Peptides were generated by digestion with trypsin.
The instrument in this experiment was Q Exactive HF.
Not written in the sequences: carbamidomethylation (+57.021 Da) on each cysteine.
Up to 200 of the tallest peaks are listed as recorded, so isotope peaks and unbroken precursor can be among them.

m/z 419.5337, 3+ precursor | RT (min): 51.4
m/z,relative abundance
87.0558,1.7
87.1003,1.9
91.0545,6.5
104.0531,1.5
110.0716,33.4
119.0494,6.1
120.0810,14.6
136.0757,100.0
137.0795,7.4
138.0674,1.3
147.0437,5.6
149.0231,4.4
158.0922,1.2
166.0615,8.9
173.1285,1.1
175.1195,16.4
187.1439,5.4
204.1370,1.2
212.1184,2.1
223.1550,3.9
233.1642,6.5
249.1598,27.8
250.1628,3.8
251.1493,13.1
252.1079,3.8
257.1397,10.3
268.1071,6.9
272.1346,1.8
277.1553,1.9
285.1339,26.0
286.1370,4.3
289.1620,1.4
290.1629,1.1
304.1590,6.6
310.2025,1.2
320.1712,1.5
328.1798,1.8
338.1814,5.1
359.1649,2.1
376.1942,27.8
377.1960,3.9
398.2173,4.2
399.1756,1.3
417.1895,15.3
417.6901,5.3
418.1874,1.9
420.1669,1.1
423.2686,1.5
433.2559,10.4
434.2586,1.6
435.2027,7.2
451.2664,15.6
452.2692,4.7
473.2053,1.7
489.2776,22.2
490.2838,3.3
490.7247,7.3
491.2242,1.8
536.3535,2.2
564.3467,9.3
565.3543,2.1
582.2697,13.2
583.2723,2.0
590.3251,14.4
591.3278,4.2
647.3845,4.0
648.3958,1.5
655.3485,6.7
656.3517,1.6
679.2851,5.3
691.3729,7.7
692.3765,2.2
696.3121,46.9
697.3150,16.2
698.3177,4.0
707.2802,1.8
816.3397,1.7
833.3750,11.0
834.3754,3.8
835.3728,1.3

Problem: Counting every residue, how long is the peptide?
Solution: The peptide has 9 residues.

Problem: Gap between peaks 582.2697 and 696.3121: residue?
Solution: That is a gap of 114.0424, so it matches asparagine (N) (residue mass 114.0429).

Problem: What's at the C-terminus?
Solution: R, arginine.

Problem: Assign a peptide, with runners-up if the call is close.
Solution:
  YIFHNFMER (firm, 99%)

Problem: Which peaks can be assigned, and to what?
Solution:
imm N: 87.0558
imm M: 104.0531
imm H: 110.0716
imm F: 120.0810
imm Y: 136.0757
imm Y+i: 137.0795
y1-NH3: 158.0922
y1: 175.1195
a2: 249.1598
a2+i: 250.1628
int HN: 252.1079
int FH-CO: 257.1397
b2: 277.1553
int FH: 285.1339
int FH+i: 286.1370
y2: 304.1590
int IFH: 398.2173
int FHN: 399.1756
y6^2: 417.1895
y6^2+i: 417.6901
y3: 435.2027
y7^2: 490.7247
y7^2+i: 491.2242
y4: 582.2697
y4+i: 583.2723
y5-NH3: 679.2851
y5: 696.3121
y5+i: 697.3150
y5+2i: 698.3177
y6-NH3: 816.3397
y6: 833.3750
y6+i: 834.3754
y6+2i: 835.3728
Looks chimeric with: HLSLLTTLSNR, 3+, precursor 418.91. Ions: b2 251.1493, y2 289.1620, b3 338.1814, y3 376.1942, b4 451.2664, y4 489.2776, y5 590.3251, y6 691.3729